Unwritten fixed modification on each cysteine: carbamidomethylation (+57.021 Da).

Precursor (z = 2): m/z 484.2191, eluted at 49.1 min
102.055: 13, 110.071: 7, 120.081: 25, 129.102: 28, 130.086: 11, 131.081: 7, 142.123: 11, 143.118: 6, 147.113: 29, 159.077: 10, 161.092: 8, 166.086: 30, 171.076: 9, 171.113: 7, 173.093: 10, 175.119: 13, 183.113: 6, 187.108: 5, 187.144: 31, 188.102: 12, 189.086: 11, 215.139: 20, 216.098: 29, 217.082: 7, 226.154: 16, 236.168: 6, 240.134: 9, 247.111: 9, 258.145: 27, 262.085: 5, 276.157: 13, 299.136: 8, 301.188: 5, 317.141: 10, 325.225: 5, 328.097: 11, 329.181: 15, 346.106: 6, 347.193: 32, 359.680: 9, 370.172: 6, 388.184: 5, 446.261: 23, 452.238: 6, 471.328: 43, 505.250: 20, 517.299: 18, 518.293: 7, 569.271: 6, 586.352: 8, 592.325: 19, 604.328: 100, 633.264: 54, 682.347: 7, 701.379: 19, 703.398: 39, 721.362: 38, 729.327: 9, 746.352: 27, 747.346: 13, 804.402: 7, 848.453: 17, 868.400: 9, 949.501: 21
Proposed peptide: ESM(ox)VGSWR
How sure: very likely, 95%
Lower-ranked matches: -
Formula: C40H62N12O14S
Error: +0.8 ppm
Backbone bonds with an ion: 4 of 7
Measured neutral mass: 966.424 Da
Assigned peaks:
175.119,y1
505.250,y4
604.328,y5
217.082,b2
346.106,b3-H2O
102.055,a1
189.086,a2
Probably co-isolated: M(ox)NKNELVSAVAEK/3 at m/z 483.58, with y1 147.113, b2 262.085, y2 276.157, y3 347.193, y4 446.261, y5 517.299, b5 633.264, y7 703.398, b6 746.352

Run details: The proteins had been digested by trypsin. Precursors were fragmented using HCD; instrument: Orbitrap Exploris 480.